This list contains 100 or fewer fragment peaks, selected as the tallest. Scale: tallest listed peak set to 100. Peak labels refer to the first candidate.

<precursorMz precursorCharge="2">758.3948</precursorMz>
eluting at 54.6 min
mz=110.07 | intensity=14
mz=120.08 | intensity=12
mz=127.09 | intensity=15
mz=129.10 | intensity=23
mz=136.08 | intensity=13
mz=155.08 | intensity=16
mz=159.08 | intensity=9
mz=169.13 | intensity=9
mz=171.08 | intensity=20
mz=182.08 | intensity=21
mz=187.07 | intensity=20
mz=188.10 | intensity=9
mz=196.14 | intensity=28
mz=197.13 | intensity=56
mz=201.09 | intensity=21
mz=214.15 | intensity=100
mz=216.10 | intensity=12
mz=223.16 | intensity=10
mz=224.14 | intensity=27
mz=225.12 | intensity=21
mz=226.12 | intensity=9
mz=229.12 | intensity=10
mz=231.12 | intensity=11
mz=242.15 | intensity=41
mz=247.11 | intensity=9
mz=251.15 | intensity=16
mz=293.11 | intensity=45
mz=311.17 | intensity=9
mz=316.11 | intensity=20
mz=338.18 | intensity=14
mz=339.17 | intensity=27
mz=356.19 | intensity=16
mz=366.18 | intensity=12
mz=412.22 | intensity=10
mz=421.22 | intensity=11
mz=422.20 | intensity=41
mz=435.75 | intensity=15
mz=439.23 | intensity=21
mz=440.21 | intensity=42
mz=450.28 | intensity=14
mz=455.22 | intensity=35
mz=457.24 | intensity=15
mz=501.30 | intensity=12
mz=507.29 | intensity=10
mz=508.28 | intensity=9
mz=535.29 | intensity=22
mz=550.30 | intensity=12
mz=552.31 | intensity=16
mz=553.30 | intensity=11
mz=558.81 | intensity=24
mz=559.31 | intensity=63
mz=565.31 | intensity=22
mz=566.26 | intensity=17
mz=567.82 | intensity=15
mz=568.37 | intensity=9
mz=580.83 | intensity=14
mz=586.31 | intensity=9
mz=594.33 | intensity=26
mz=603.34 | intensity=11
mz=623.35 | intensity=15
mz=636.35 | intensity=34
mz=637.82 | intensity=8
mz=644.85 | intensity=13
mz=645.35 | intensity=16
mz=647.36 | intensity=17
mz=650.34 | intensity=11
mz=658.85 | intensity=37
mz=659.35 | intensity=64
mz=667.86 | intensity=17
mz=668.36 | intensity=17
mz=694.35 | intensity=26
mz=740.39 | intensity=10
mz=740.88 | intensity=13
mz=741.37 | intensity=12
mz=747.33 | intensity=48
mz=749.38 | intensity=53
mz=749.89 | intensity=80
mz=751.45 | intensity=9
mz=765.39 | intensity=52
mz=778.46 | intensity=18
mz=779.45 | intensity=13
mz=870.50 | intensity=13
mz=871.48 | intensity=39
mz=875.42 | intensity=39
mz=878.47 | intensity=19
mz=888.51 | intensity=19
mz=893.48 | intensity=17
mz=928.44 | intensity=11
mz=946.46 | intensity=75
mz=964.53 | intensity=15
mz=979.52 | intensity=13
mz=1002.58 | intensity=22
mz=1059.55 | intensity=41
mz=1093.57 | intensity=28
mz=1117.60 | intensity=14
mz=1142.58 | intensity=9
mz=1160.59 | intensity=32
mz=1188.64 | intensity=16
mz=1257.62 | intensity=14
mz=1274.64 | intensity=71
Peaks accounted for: 110.07 imm(H) | 136.08 imm(Y) | 159.08 internal DA-CO | 182.08 y(1) | 187.07 internal DA | 188.10 internal NT-CO | 201.09 internal AE | 214.15 a(2) | 216.10 internal NT | 223.16 internal HI-CO | 224.14 b(2)-H2O | 225.12 b(2)-NH3 | 229.12 internal ID | 242.15 b(2) | 251.15 internal HI | 293.11 y(2)-H2O | 316.11 internal DAE | 338.18 b(3)-H2O | 339.17 b(3)-NH3 | 356.19 b(3) | 366.18 internal HID | 439.23 b(4)-H2O | 440.21 b(4)-NH3 | 450.28 internal IAKH | 457.24 b(4) | 501.30 b(9)-H2O(2+) | 552.31 b(5)-H2O | 553.30 b(5)-NH3 | 558.81 b(10)-H2O(2+) | 559.31 b(10)-NH3(2+) | 567.82 b(10)(2+) | 594.33 b(11)-H2O(2+) | 603.34 b(11)(2+) | 623.35 b(6)-H2O | 637.82 y(11)(2+) | 658.85 b(12)-H2O(2+) | 659.35 b(12)-NH3(2+) | 667.86 b(12)(2+) | 668.36 b(12)(2+) 13C | 747.33 y(6) | 749.38 prec-H2O(2+) | 749.89 prec-NH3(2+) | 751.45 b(7)-H2O | 875.42 y(7) | 888.51 b(8)-H2O | 928.44 y(8)-H2O | 946.46 y(8) | 1002.58 b(9)-NH3 | 1059.55 y(9) | 1117.60 b(10)-NH3 | 1142.58 y(10)-H2O | 1160.59 y(10) | 1188.64 b(11)-NH3 | 1257.62 y(11)-NH3 | 1274.64 y(11)
Plausible peptides:
- QLNTIAKHIDAEY - near certain, 99%
Modifications: none | Calculated monoisotopic mass: 1514.7729 Da | Matched intensity: 64% | Bond coverage: 9 of 12 | Precursor neutral mass: 1514.775 Da | Stretches of unproven order: Q1-L2, H8-D10

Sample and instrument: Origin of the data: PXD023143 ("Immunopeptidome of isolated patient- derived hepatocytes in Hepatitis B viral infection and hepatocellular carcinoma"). The sample was obtained from Homo sapiens. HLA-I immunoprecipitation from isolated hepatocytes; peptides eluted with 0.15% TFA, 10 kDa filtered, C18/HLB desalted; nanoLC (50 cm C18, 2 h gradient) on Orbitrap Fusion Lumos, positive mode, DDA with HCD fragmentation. Experimental condition: extract: HLA-I bound peptides (immunoprecipitation). Data were acquired on peptides that had not been treated with a protease. MS/MS on Orbitrap Fusion Lumos, fragmentation by HCD.